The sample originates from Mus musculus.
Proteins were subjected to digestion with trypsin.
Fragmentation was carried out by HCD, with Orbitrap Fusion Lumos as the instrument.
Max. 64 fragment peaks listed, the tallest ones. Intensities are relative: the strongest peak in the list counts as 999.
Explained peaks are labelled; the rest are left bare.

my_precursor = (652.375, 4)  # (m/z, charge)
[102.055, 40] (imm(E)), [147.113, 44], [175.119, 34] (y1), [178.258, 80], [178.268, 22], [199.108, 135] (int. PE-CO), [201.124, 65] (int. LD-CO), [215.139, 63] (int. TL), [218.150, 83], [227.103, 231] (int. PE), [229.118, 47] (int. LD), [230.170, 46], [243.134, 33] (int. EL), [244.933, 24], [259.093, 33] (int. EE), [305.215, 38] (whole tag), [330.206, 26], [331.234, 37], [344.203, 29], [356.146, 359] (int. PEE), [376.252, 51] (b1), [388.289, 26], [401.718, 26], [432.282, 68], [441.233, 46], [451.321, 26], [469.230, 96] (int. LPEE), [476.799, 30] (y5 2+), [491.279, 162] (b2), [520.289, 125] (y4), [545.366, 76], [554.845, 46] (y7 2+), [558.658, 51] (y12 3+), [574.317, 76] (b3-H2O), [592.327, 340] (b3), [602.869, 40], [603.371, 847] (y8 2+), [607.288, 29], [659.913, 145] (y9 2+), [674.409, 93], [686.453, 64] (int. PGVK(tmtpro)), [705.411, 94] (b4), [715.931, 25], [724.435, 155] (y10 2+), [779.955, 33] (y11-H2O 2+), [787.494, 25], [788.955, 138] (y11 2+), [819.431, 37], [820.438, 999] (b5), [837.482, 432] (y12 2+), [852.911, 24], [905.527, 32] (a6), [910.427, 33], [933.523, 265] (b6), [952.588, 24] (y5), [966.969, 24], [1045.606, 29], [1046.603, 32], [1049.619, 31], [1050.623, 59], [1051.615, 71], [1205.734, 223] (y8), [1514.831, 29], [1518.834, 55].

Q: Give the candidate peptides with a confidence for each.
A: (tmtpro)-ADTLDLPEELPGVK(tmtpro)PFTR 99%

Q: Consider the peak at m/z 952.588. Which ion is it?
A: m/z 952.588: y5, the last 5 residues (KPFTR), charge 1+.

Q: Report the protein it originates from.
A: Methylmalonyl-CoA mutase, mitochondrial (Mmut, P16332), residues 74 to 91.

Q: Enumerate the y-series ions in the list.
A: y1, y4, y5, y7, y8, y9, y10, y11 and y12.

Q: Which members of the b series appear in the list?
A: b1, b2, b3, b4, b5 and b6.